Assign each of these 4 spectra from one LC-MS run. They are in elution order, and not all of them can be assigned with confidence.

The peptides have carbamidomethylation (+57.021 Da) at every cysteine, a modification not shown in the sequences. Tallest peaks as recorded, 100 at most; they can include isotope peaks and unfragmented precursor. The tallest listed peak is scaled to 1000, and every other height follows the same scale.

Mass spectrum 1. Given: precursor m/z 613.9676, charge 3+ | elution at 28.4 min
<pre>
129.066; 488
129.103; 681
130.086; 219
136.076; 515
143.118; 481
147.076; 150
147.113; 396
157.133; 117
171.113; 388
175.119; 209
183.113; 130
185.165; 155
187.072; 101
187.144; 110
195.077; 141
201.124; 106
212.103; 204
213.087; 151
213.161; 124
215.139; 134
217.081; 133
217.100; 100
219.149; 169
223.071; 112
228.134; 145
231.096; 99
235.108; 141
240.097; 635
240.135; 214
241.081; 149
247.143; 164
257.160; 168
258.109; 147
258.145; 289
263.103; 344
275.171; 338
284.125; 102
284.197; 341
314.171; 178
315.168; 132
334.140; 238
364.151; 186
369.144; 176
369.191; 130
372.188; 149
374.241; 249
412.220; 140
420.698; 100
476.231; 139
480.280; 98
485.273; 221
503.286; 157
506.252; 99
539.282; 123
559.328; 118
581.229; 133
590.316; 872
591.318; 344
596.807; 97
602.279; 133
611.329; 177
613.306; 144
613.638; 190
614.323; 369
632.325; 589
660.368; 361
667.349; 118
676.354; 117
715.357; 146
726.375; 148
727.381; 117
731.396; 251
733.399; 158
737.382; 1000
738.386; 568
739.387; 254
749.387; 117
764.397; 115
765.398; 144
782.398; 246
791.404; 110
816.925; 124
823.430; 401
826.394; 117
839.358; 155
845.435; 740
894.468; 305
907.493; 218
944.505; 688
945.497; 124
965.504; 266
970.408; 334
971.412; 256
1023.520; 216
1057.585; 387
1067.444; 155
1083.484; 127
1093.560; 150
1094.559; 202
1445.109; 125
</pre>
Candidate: EQETEKADGLFSEVQK with an M+2 precursor (99%)
Modifications: none
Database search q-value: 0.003
What each peak is: 129.103 [y1-H2O]; 130.086 [y1-NH3]; 147.113 [y1]; 240.097 [b2-H2O]; 241.081 [b2-NH3]; 257.160 [y2-H2O]; 258.109 [b2]; 258.145 [y2-NH3]; 275.171 [y2]; 315.168 [int. KAD]; 364.151 [int. FSE]; 369.144 [b3-H2O]; 369.191 [y6++]; 372.188 [int. KADG]; 374.241 [y3]; 485.273 [y4-H2O]; 503.286 [y4]; 590.316 [y5]; 591.318 [y5 iso1]; 611.329 [y11++]; 726.375 [y13++]; 737.382 [y6]; 738.386 [y6 iso1]; 739.387 [y6 iso2]; 907.493 [y8]; 970.408 [b9-H2O]; 971.412 [b9-H2O iso1]; 1083.484 [b10-H2O]; 1093.560 [y10]; 1094.559 [y10 iso1]

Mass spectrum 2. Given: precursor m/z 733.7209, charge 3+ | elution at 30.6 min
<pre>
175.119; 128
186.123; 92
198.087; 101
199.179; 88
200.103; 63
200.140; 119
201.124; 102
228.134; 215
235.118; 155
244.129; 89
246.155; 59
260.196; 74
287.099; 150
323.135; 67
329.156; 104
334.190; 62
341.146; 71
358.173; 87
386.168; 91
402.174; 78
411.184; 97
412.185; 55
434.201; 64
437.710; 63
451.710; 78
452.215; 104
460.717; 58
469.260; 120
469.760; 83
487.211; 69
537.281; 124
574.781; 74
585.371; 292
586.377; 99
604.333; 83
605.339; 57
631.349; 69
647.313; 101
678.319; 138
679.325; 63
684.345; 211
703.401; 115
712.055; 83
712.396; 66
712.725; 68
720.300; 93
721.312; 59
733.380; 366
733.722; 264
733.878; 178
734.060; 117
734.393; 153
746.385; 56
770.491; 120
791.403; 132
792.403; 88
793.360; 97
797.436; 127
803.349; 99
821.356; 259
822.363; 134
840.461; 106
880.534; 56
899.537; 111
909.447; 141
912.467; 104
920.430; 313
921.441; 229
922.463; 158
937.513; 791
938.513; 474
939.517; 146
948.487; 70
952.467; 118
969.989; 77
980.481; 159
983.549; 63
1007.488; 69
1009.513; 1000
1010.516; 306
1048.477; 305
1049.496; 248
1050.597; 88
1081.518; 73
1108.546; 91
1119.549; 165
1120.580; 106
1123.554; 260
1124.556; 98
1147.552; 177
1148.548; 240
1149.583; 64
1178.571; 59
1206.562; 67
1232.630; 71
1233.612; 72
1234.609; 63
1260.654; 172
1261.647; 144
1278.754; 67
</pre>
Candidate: RGDYGGNTVQVIPHVTNEIK with an M+2 precursor (99%)
Modifications: none
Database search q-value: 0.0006
What each peak is: 260.196 [y2]; 329.156 [b3]; 334.190 [int. PHV]; 402.174 [b8-H2O++]; 411.184 [b8++]; 451.710 [b9-H2O++]; 452.215 [b9-H2O++ iso1]; 460.717 [b9++]; 469.260 [y8++]; 469.760 [y8++ iso1]; 604.333 [y5]; 605.339 [y5 iso1]; 678.319 [int. PHVTNE]; 679.325 [int. PHVTNE iso1]; 703.401 [y6]; 720.300 [b7]; 793.360 [a8]; 803.349 [b8-H2O]; 821.356 [b8]; 822.363 [b8 iso1]; 840.461 [y7]; 920.430 [b9]; 937.513 [y8]; 938.513 [y8 iso1]; 939.517 [y8 iso2]; 1048.477 [b10]; 1050.597 [y9]; 1147.552 [b11]; 1148.548 [b11 iso1]; 1260.654 [b12]; 1261.647 [b12 iso1]

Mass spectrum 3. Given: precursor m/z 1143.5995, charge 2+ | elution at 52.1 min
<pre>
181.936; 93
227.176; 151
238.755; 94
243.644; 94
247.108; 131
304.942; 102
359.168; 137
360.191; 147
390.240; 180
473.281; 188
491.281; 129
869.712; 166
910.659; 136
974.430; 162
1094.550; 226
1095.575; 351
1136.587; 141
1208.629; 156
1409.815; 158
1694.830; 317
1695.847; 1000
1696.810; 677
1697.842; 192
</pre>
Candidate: LLYTVPNFQNPTGLTYSVEK with an M+2 precursor (60%); alternatively LLYTVPN[Deamidated]FQNPTGLTYSVEK with an M+1 precursor (20%); alternatively LLYTVPNFQ[Deamidated]NPTGLTYSVEK with an M+1 precursor (5%)
Either deamidation, or the instrument picked a heavier isotope.
What each peak is (first sequence): 227.176 [b2]; 390.240 [b3]; 473.281 [b4-H2O]; 491.281 [b4]; 1208.629 [y11]; 1694.830 [y15]; 1695.847 [y15 iso1]

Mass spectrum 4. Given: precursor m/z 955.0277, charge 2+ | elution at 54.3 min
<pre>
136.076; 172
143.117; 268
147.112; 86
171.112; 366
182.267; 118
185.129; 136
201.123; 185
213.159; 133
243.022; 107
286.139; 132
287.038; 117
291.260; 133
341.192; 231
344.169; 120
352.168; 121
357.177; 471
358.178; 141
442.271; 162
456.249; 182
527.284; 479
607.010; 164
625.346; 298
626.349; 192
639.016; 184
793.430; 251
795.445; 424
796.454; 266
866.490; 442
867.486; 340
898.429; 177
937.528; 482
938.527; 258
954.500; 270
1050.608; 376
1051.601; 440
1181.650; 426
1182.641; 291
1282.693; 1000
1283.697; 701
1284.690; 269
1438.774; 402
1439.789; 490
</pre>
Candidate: AVADLGVTMLAAGIGNIHGK with an M+1 precursor (99%)
Modifications: none
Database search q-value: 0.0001
What each peak is: 143.117 [a2]; 147.112 [y1]; 171.112 [b2]; 185.129 [int. LA]; 201.123 [int. VT]; 286.139 [int. VAD]; 341.192 [y3]; 357.177 [b4]; 358.178 [b4 iso1]; 527.284 [b6]; 625.346 [y6]; 626.349 [y6 iso1]; 795.445 [y8]; 796.454 [y8 iso1]; 866.490 [y9]; 867.486 [y9 iso1]; 937.528 [y10]; 938.527 [y10 iso1]; 1050.608 [y11]; 1181.650 [y12]; 1282.693 [y13]; 1283.697 [y13 iso1]; 1284.690 [y13 iso2]; 1438.774 [y15]; 1439.789 [y15 iso1]

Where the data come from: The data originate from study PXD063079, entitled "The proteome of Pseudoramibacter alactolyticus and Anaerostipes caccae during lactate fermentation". Species in the dataset: Anaerostipes caccae and Pseudoramibacter alactolyticus. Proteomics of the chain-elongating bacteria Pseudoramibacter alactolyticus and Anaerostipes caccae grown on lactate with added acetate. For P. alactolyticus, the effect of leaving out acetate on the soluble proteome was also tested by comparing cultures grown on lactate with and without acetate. Sample conditions: material: cells; time: mid-exponential phase. The digest was prepared with trypsin. Spectra from Q Exactive, fragmentation method HCD.